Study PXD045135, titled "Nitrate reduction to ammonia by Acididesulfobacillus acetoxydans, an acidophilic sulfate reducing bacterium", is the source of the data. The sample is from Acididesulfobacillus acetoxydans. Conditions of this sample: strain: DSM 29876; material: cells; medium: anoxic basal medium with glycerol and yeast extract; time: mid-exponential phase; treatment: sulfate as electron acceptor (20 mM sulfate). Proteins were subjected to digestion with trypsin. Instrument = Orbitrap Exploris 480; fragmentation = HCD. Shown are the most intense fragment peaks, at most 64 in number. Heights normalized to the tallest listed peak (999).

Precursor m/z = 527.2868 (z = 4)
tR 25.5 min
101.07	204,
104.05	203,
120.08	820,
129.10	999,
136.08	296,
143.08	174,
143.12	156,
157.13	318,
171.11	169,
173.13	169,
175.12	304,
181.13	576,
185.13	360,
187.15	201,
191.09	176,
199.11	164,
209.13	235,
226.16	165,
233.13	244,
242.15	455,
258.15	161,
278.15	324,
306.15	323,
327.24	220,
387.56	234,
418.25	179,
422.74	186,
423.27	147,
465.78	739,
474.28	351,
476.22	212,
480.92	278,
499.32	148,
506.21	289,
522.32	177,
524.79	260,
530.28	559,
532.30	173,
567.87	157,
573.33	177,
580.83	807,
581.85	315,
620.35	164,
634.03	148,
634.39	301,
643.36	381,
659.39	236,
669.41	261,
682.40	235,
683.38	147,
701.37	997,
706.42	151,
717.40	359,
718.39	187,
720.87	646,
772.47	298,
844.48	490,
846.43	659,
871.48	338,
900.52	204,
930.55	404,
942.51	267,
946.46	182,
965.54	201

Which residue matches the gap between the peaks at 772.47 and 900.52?
The match is glutamine (Q): gap 128.05, residue mass 128.06.

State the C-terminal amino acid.
Arginine (R).

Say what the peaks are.
* 175.12 = y1 +R
* 659.39 = y5
* 772.47 = y6 +L
* 900.52 = y7 +Q
* 532.30 = y8 2+ +Y
* 580.83 = y9 2+ +P
* 387.56 = y9 3+
* 530.28 = b4
* 643.36 = b5 +I
* 946.46 = b8 +TSD
* 101.07 = Q immonium
* 104.05 = M immonium
* 136.08 = Y immonium

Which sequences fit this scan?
{"LRMEITSDPYQLDQIKR": "very high"}

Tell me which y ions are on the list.
y1, y5, y6, y7, y8 and y9.

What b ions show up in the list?
b4, b5 and b8.

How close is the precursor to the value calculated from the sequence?
Theory gives m/z 527.2808; the error is then +11.5 ppm.

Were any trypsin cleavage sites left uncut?
2: after R2 and K16.